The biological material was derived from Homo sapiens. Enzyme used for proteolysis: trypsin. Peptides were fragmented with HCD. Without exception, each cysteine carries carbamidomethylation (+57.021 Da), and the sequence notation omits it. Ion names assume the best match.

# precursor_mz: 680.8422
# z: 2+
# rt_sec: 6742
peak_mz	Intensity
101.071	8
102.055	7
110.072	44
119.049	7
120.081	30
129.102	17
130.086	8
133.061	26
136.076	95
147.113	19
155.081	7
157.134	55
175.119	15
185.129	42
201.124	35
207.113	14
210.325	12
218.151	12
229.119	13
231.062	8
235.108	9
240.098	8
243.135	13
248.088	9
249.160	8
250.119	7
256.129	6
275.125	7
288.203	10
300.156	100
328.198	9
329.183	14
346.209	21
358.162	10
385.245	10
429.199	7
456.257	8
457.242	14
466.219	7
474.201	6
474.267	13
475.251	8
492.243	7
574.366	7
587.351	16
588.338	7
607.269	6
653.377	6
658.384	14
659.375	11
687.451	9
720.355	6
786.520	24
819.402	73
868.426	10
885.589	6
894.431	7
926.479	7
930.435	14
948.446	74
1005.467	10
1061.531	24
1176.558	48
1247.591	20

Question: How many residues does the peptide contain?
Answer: The peptide has 12 residues.

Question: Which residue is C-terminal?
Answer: K, lysine.

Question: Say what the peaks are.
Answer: y1 +K = 147.11, y2 +A = 218.15, y3 +Q = 346.21, y4 +Q(+0.98) = 475.25, y5 +L = 588.34, y6 +A = 659.38, y7 +C = 819.40, y8 +E = 948.45, y9 +L = 1061.53, y10 +D = 1176.56, y11 +A = 1247.59, b2 +LA = 185.13, b3 +D = 300.16, y1-H2O = 129.10, y1-NH3 = 130.09, y2-NH3 = 201.12, y3-H2O = 328.20, y3-NH3 = 329.18, y4-H2O = 457.24, y8-H2O = 930.44, b8-H2O = 868.43, a2 = 157.13, int(DL) = 229.12, int(LE) = 243.14, int(DLE) = 358.16, int(ADLE) = 429.20, int(LECA) = 474.20, immonium Q = 101.07, immonium E = 102.06

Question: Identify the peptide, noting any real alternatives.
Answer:
1. LADLECALQ(+0.98)QAK (prob. 0.99)

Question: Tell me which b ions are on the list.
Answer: b2 and b3.

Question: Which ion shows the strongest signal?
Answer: m/z 300.156 is b3: the first 3 residues (LAD), charge 1+.

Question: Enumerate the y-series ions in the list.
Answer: y1, y2, y3, y4, y5, y6, y7, y8, y9, y10 and y11.

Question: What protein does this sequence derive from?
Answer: Keratin, type II cuticular Hb4 (KRT84, Q9NSB2), residues 427 to 438.